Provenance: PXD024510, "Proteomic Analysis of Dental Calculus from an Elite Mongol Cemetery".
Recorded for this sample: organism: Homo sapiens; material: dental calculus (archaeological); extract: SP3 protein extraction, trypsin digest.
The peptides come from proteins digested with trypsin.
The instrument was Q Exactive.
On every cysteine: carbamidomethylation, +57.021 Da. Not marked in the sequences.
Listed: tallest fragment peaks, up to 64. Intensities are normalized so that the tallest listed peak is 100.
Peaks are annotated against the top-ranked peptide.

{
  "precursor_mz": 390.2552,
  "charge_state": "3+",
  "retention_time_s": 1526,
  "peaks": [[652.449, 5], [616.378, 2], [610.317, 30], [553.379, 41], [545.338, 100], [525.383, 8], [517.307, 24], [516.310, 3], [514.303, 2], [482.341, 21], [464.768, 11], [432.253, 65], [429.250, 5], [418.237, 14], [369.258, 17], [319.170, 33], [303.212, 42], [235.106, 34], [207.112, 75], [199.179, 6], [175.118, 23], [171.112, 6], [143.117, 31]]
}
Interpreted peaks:
y1: 175.12
y2: 303.21
y3: 418.24
y4: 517.31
y5: 616.38
b3: 369.26
b4: 482.34
b5: 553.38
b6: 652.45
a5: 525.38
Putative IDs:
  RVLLAVVDKR: very strong, 99%
Mods: none
Chemical formula: C52H97N17O13
Theoretical neutral mass: 1167.7452 Da
Backbone bonds with an ion: 7 of 9
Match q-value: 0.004